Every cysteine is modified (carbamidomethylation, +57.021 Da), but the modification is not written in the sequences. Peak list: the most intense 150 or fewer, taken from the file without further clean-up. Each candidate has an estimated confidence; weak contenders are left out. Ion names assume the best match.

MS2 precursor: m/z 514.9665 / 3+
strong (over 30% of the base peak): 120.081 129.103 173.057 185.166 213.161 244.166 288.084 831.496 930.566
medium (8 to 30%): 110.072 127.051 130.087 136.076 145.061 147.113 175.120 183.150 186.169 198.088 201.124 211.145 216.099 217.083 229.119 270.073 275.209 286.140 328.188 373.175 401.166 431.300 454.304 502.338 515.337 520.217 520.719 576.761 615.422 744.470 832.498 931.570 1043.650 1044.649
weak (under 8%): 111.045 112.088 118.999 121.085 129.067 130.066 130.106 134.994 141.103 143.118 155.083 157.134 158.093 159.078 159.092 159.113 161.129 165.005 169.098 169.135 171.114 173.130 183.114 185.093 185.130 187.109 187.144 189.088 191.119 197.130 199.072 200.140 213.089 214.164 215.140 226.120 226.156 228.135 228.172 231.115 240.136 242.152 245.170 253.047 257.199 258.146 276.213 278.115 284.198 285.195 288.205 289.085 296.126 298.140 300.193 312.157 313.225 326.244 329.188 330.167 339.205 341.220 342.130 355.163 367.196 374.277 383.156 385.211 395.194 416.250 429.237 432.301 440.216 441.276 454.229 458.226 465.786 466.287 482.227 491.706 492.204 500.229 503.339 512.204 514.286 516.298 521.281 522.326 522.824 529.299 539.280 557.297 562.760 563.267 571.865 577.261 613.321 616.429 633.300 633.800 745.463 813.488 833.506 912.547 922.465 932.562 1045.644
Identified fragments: 147.113 is y(1) +K | 275.209 is y(2) +K | 374.277 is y(3) +V | 431.300 is y(4) +G | 502.338 is y(5) +A | 615.422 is y(6) +L | 744.470 is y(7) +E | 831.496 is y(8) +S | 416.250 is y(8)²⁺ | 930.566 is y(9) +V | 465.786 is y(9)²⁺ | 1043.650 is y(10) +L | 522.326 is y(10)²⁺ | 571.865 is y(11)²⁺ +V | 173.057 is b(2) +DG | 288.084 is b(3) +D | 401.166 is b(4) +L | 613.321 is b(6) +VL | 129.103 is y(1)-H2O | 130.087 is y(1)-NH3 | 257.199 is y(2)-H2O | 813.488 is y(8)-H2O | 912.547 is y(9)-H2O | 270.073 is b(3)-H2O | 383.156 is b(4)-H2O | 482.227 is b(5)-H2O | 145.061 is a(2) | 373.175 is a(4) | 228.135 is internal AGV | 242.152 is internal LAG | 285.195 is internal GVK | 286.140 is internal GDL | 300.193 is internal LVS | 312.157 is internal SEL-H2O | 326.244 is internal LVL | 328.188 is internal DLV | 330.167 is internal SEL | 341.220 is internal LAGV | 385.211 is internal GDLV | 429.237 is internal LVSE | 441.276 is internal DLVL | 130.106 is y(1)-H2O isotope | 276.213 is y(2) isotope | 289.085 is b(3) isotope | 329.188 is internal DLV isotope | 432.301 is y(4) isotope | 466.287 is y(9)²⁺ isotope | 503.339 is y(5) isotope | 522.824 is y(10)²⁺ isotope | 616.429 is y(6) isotope | 832.498 is y(8) isotope | 833.506 is y(8) 2nd isotope | 931.570 is y(9) isotope | 1044.649 is y(10) isotope | 1045.644 is y(10) 2nd isotope
Leading candidate: DGDLVLVSELAGVKK
P(correct): 99%
Close rivals: n/a
PTMs: none
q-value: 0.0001
Order not shown by the fragments: D1-G2

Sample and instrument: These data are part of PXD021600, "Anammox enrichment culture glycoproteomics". Species listed for the study: Candidatus Kuenenia stuttgartensis and Candidatus Brocadia sapporoensis. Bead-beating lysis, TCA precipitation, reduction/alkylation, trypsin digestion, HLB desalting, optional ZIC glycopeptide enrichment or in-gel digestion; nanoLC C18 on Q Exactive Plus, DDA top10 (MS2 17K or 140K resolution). Sample details: material: enrichment culture biomass. The digesting enzyme was trypsin. Which fragmentation method? HCD.